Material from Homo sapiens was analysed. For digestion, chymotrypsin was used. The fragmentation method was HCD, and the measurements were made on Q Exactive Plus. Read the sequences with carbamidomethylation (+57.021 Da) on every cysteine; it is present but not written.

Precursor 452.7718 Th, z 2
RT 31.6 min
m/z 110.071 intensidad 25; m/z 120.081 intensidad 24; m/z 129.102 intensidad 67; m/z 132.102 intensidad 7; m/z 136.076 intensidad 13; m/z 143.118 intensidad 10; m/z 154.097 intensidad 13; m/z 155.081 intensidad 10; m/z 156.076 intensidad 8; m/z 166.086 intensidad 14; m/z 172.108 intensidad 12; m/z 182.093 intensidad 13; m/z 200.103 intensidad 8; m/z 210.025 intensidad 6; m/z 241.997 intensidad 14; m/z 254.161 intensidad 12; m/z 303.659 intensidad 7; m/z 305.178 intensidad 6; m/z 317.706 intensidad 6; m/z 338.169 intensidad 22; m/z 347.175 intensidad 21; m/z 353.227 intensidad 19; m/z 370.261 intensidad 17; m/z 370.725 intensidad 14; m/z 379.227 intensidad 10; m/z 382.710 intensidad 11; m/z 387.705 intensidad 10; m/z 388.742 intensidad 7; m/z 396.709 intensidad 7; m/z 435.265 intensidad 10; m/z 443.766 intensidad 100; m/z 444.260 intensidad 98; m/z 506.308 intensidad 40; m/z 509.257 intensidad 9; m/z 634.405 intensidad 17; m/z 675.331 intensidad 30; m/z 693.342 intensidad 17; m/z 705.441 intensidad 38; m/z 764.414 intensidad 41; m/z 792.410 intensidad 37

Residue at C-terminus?
F (phenylalanine).

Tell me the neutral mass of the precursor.
It comes to 903.529 Da, via (m/z − 1.00728) × 2.

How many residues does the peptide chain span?
Residues: 8.

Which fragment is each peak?
120.081: Imm-F | 166.086: y1 | 172.108: a2 | 182.093: b2-18 | 200.103: b2 | 305.178: b6-17^2 | 317.706: y5^2 | 353.227: y6^2 | 388.742: y7^2 | 443.766: parent-18^2 | 444.260: parent-17^2 | 506.308: y4 | 634.405: y5 | 705.441: y6

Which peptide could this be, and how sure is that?
QAAKARLF
ID confidence: firm, 99%

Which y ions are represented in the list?
y1, y4, y5, y6 and y7.

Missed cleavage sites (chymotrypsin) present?
Total missed: 1 (after L7).

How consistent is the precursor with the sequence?
Against the calculated m/z of 452.7718, the error is 0.0 ppm.